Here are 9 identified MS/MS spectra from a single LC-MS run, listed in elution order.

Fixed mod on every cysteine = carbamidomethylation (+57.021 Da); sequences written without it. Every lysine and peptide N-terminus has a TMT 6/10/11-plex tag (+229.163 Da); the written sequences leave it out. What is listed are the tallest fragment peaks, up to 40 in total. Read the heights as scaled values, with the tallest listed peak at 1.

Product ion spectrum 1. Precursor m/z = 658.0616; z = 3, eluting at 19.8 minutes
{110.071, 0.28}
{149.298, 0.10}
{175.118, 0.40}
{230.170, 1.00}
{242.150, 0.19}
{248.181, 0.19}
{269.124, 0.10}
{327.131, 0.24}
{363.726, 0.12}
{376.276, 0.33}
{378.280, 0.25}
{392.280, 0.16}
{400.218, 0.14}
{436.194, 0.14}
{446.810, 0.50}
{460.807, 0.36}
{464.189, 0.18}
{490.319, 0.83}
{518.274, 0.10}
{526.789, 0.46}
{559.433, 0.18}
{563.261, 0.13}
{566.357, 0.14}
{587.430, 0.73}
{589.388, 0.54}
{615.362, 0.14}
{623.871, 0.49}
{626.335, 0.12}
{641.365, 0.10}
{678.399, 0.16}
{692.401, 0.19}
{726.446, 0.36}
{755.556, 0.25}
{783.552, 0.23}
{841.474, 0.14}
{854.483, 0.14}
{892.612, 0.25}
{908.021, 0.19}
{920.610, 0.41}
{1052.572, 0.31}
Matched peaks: [(376.276, "y1 +K"), (490.319, "y2 +N"), (589.388, "y3 +V"), (726.446, "y4 +H"), (363.726, "y4^2"), (841.474, "y5 +D"), (1052.572, "y7 +PN"), (526.789, "y7^2"), (587.430, "b1 +K"), (783.552, "b3 +PV"), (392.280, "b3^2"), (920.610, "b4 +H"), (460.807, "b4^2"), (566.357, "b6^2 +PN"), (623.871, "b7^2 +D"), (692.401, "b8^2 +H"), (518.274, "y7-17^2"), (615.362, "b7-17^2"), (559.433, "a1"), (755.556, "a3"), (892.612, "a4"), (327.131, "int. PND"), (464.189, "int. HPND"), (563.261, "int. PNDHV"), (110.071, "Imm-H"), (230.170, "whole tag")]
Interpretation: KPVHPNDHVNK (99%)
Modifications: only the fixed ones

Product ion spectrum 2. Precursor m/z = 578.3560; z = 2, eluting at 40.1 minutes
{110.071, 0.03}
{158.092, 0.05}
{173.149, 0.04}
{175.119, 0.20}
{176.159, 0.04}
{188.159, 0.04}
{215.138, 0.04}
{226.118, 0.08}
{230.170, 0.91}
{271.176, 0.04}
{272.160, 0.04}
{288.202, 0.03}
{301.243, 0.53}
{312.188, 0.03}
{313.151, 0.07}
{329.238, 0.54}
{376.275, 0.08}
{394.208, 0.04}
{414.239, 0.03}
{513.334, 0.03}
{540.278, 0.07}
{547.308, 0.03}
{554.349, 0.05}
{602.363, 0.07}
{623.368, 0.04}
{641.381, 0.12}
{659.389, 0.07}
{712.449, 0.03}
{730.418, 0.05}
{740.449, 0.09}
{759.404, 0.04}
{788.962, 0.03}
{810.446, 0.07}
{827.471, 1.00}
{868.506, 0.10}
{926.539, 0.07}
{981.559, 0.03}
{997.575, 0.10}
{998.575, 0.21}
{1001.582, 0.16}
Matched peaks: [(175.119, "y1 +R"), (288.202, "y2 +I"), (602.363, "y5 +SVQ"), (730.418, "y6 +Q"), (827.471, "y7 +P"), (414.239, "y7^2"), (329.238, "b1 +V"), (554.349, "b3 +PQ"), (641.381, "b4 +S"), (740.449, "b5 +V"), (868.506, "b6 +Q"), (158.092, "y1-17"), (271.176, "y2-17"), (810.446, "y7-17"), (623.368, "b4-18"), (301.243, "a1"), (712.449, "a5"), (226.118, "int. PQ"), (313.151, "int. PQS"), (540.278, "int. PQSVQ"), (230.170, "whole tag")]
Interpretation: VPQSVQIR (99%)
Modifications: only the fixed ones

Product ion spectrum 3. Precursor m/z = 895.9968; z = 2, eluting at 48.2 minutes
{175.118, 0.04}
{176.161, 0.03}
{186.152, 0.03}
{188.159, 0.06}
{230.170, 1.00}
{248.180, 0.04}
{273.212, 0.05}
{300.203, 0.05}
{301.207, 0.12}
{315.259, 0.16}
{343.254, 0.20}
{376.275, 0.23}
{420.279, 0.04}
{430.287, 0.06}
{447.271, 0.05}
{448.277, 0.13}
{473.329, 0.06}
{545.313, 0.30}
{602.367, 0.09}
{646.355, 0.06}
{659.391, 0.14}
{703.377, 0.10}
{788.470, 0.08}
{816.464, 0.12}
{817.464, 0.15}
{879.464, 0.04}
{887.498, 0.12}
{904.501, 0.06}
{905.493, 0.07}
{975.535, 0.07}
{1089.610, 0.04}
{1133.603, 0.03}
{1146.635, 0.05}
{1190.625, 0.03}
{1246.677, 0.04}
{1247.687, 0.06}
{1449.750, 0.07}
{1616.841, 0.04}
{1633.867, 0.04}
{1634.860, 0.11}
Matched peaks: [(376.275, "y1 +K"), (602.367, "y3 +PE"), (659.391, "y4 +G"), (817.464, "y6 +GT"), (904.501, "y7 +S"), (975.535, "y8 +A"), (1246.677, "y11 +TGL"), (343.254, "b1 +I"), (430.287, "b2 +S"), (545.313, "b3 +D"), (646.355, "b4 +T"), (703.377, "b5 +G"), (816.464, "b6 +L"), (887.498, "b7 +A"), (315.259, "a1"), (788.470, "a6"), (230.170, "whole tag"), (1247.687, "y11 iso1")]
Interpretation: ISDTGLASGTGPEK (99%)
Modifications: only the fixed ones

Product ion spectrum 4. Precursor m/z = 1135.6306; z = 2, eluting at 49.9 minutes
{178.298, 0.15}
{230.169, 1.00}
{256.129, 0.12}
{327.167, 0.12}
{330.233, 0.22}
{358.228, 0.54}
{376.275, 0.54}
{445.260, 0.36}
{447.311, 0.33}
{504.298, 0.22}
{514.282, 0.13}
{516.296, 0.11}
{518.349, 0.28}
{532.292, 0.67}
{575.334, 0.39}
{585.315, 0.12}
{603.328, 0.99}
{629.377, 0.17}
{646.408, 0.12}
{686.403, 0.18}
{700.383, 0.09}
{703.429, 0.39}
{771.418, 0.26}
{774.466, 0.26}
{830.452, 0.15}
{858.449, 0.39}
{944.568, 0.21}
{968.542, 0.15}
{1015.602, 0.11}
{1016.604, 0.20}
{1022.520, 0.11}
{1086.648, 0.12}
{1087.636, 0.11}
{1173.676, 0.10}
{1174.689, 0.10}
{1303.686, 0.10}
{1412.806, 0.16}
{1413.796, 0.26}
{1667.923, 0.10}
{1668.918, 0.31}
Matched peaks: [(376.275, "y1 +K"), (447.311, "y2 +A"), (518.349, "y3 +A"), (646.408, "y4 +Q"), (703.429, "y5 +G"), (774.466, "y6 +A"), (944.568, "y8 +GL"), (1015.602, "y9 +A"), (1086.648, "y10 +A"), (1173.676, "y11 +S"), (1412.806, "y14 +PAA"), (1667.923, "y17 +PAS"), (358.228, "b1 +Q"), (445.260, "b2 +S"), (532.292, "b3 +S"), (603.328, "b4 +A"), (700.383, "b5 +P"), (771.418, "b6 +A"), (858.449, "b7 +S"), (629.377, "y4-17"), (686.403, "y5-17"), (514.282, "b3-18"), (585.315, "b4-18"), (330.233, "a1"), (504.298, "a3"), (575.334, "a4"), (830.452, "a7"), (256.129, "int. SAP"), (327.167, "int. SAPA"), (230.169, "whole tag"), (1174.689, "y11 iso1")]
Interpretation: QSSAPASPAASAAGLAGQAAK (99%)
Modifications: only the fixed ones

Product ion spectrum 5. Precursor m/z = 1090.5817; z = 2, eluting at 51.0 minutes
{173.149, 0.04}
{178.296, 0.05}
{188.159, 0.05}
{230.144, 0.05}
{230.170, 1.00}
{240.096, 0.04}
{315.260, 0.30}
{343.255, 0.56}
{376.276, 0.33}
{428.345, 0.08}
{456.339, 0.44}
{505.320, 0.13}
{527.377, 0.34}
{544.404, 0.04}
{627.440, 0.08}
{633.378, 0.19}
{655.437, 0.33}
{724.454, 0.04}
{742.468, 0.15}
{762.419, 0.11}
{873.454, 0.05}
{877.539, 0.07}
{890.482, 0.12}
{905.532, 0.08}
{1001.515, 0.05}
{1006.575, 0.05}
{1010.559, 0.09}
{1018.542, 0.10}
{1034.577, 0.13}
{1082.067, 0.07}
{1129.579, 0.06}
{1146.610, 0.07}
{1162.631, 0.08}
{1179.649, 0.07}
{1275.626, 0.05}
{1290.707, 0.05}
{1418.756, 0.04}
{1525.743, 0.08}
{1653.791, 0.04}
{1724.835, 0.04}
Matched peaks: [(376.276, "y1 +K"), (505.320, "y2 +E"), (633.378, "y3 +Q"), (762.419, "y4 +E"), (890.482, "y5 +Q"), (1018.542, "y6 +Q"), (1146.610, "y7 +Q"), (1525.743, "y10 +SYE"), (1653.791, "y11 +Q"), (1724.835, "y12 +A"), (343.255, "b1 +L"), (456.339, "b2 +L"), (527.377, "b3 +A"), (655.437, "b4 +Q"), (742.468, "b5 +S"), (905.532, "b6 +Y"), (1034.577, "b7 +E"), (1162.631, "b8 +Q"), (1290.707, "b9 +Q"), (1418.756, "b10 +Q"), (873.454, "y5-17"), (1001.515, "y6-17"), (1129.579, "y7-17"), (724.454, "b5-18"), (315.260, "a1"), (428.345, "a2"), (627.440, "a4"), (877.539, "a6"), (1006.575, "a7"), (1082.067, "p-17^2"), (230.170, "whole tag")]
Interpretation: LLAQSYEQQQEQEK (99%)
Modifications: only the fixed ones

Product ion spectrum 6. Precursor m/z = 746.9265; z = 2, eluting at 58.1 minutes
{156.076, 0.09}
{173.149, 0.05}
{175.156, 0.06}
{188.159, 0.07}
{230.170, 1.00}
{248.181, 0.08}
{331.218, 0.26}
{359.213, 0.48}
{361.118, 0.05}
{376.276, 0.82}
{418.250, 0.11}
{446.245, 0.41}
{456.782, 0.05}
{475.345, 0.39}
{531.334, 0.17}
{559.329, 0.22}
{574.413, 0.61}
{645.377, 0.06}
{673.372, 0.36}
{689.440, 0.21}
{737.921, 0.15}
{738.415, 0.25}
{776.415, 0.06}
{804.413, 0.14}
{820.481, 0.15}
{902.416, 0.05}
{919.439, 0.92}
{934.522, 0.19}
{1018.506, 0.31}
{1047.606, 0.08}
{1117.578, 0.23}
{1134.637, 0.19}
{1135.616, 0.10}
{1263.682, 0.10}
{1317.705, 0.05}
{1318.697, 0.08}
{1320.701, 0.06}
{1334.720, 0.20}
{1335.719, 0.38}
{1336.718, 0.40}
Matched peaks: [(376.276, "y1 +K"), (475.345, "y2 +V"), (574.413, "y3 +V"), (689.440, "y4 +D"), (820.481, "y5 +M"), (934.522, "y6 +N"), (1047.606, "y7 +L"), (1134.637, "y8 +S"), (359.213, "b1 +E"), (446.245, "b2 +S"), (559.329, "b3 +L"), (673.372, "b4 +N"), (804.413, "b5 +M"), (919.439, "b6 +D"), (1018.506, "b7 +V"), (1117.578, "b8 +V"), (902.416, "b6-17"), (331.218, "a1"), (418.250, "a2"), (531.334, "a3"), (645.377, "a4"), (776.415, "a5"), (737.921, "p-18^2"), (738.415, "p-17^2"), (361.118, "int. NMD"), (230.170, "whole tag")]
Interpretation: ESLNMDVVK (99%)
Modifications: only the fixed ones

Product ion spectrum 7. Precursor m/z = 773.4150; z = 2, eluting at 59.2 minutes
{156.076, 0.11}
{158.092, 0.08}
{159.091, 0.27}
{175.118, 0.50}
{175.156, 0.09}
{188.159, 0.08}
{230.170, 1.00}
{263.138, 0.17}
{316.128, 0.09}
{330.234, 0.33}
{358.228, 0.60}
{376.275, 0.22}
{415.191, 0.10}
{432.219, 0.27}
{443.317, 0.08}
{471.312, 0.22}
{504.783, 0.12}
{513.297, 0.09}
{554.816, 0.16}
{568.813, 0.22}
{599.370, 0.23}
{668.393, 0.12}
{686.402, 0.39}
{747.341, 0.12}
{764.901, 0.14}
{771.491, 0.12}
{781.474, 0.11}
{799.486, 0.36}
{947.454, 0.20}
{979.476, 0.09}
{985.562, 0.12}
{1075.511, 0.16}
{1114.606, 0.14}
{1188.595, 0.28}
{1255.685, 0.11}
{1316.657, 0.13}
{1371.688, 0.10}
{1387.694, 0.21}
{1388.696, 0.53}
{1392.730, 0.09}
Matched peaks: [(175.118, "y1 +R"), (432.219, "y3 +QE"), (747.341, "y5 +WE"), (947.454, "y7 +SI"), (1075.511, "y8 +Q"), (1188.595, "y9 +L"), (358.228, "b1 +Q"), (471.312, "b2 +L"), (599.370, "b3 +Q"), (686.402, "b4 +S"), (799.486, "b5 +I"), (985.562, "b6 +W"), (1114.606, "b7 +E"), (158.092, "y1-17"), (415.191, "y3-17"), (668.393, "b4-18"), (781.474, "b5-18"), (330.234, "a1"), (443.317, "a2"), (771.491, "a5"), (764.901, "p-17^2"), (316.128, "int. WE"), (159.091, "Imm-W"), (230.170, "whole tag")]
Interpretation: QLQSIWEQER (99%)
Modifications: only the fixed ones

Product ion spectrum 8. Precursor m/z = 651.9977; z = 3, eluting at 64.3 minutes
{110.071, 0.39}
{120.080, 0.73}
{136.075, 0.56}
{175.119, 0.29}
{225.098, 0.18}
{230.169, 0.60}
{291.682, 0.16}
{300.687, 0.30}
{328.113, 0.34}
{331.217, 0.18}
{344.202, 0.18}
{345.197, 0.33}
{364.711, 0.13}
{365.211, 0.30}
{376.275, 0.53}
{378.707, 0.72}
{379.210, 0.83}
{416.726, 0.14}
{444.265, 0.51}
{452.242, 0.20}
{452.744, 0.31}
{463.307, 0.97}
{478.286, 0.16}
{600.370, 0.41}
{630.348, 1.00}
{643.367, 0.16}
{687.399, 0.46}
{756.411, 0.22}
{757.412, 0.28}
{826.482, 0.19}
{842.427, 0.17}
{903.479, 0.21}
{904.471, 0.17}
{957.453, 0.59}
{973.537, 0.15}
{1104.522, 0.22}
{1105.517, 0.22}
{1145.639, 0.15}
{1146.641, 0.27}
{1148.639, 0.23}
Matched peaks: [(376.275, "y1 +K"), (463.307, "y2 +S"), (600.370, "y3 +H"), (300.687, "y3^2"), (687.399, "y4 +S"), (344.202, "y4^2"), (345.197, "b1 +D"), (444.265, "b2 +V"), (630.348, "b3 +W"), (842.427, "b5 +PD"), (957.453, "b6 +D"), (1104.522, "b7 +F"), (291.682, "y3-18^2"), (416.726, "y5-18^2"), (225.098, "int. SH"), (328.113, "int. PDD"), (110.071, "Imm-H"), (120.080, "Imm-F"), (136.075, "Imm-Y"), (230.169, "whole tag"), (1105.517, "b7 iso1")]
Interpretation: DVWPDDFYSHSK (99%)
Modifications: only the fixed ones

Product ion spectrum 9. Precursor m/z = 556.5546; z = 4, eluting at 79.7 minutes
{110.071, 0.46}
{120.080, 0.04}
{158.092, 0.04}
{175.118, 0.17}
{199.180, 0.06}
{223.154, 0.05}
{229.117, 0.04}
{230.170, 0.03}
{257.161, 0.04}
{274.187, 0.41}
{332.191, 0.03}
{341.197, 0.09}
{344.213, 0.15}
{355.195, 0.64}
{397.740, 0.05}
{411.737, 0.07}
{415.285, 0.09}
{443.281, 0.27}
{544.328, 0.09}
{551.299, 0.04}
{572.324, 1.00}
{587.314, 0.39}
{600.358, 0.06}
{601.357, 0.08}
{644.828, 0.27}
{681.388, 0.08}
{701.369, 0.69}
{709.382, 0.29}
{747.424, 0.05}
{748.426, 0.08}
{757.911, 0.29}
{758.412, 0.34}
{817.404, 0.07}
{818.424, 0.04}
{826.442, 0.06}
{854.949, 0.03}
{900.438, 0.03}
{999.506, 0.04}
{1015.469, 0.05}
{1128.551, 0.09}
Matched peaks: [(175.118, "y1 +R"), (274.187, "y2 +V"), (817.404, "y7"), (587.314, "y10^2 +SLR"), (644.828, "y11^2 +D"), (701.369, "y12^2 +I"), (757.911, "y13^2 +I"), (826.442, "y14^2 +H"), (551.299, "y14^3"), (344.213, "b1 +N"), (443.281, "b2 +V"), (572.324, "b3 +E"), (709.382, "b4 +H"), (355.195, "b4^2"), (411.737, "b5^2 +I"), (158.092, "y1-17"), (257.161, "y2-17"), (415.285, "a2"), (544.328, "a3"), (681.388, "a4"), (229.117, "int. VE"), (110.071, "Imm-H"), (230.170, "whole tag"), (758.412, "y13^2 iso1")]
Interpretation: NVEHIIDSLRDEGIEVR (99%)
Modifications: only the fixed ones

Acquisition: Species listed for the study: Homo sapiens and Mus musculus. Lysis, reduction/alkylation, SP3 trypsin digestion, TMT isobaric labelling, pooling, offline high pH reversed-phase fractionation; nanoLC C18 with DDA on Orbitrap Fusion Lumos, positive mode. Recorded for this sample: method: TMT isobaric labelling, high pH reversed-phase fractionation, nanoLC-MS/MS DDA; fraction: fraction 11. Proteolysis was carried out with trypsin. Fragmentation by HCD.